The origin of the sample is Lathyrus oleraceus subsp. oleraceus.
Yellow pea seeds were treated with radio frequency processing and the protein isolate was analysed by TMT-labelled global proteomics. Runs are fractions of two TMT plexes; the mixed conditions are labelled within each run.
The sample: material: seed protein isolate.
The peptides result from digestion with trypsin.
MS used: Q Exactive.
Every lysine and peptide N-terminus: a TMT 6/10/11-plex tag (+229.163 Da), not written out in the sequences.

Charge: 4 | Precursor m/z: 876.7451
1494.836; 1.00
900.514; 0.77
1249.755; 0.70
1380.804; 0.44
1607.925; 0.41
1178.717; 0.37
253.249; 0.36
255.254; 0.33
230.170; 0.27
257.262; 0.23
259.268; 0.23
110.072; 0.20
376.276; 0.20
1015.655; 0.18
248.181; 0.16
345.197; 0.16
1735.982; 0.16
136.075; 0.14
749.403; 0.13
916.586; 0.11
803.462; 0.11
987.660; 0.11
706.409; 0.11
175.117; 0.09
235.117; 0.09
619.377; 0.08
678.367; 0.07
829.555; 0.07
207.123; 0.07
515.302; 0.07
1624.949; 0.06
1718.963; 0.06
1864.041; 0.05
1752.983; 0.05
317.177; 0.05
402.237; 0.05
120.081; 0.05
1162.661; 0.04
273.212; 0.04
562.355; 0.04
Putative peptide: KLESVYAMNLQQIDNSVVIPPSGWK
ID confidence: confident
Formula: C151[13C]12H262N35[15N]3O44S | Precursor error: +1.3 ppm | Bonds covered: 16 of 24 | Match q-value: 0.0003 | From protein: Ubiquitin carboxyl-terminal hydrolase (KIW84_056941, A0A9D5AN76) | Residues: 155-179 | Precursor neutral mass: 3502.951 Da | Order not shown by the fragments: K1-E3, I13-I19
Marked peaks: {"immonium Y": 136.075, "cleaved tag": 230.170, "y4-NH3(2+)": 345.197, "y1": 376.276, "y5(2+)": 402.237, "y2": 562.355, "y3": 619.377, "y4": 706.409, "y5": 803.462, "b3": 829.555, "y6": 900.514, "b4": 916.586, "a5": 987.660, "b5": 1015.655, "b6": 1178.717, "b7": 1249.755, "b8": 1380.804, "b9": 1494.836, "b10": 1607.925, "b11-NH3": 1718.963, "b11": 1735.982, "b12": 1864.041}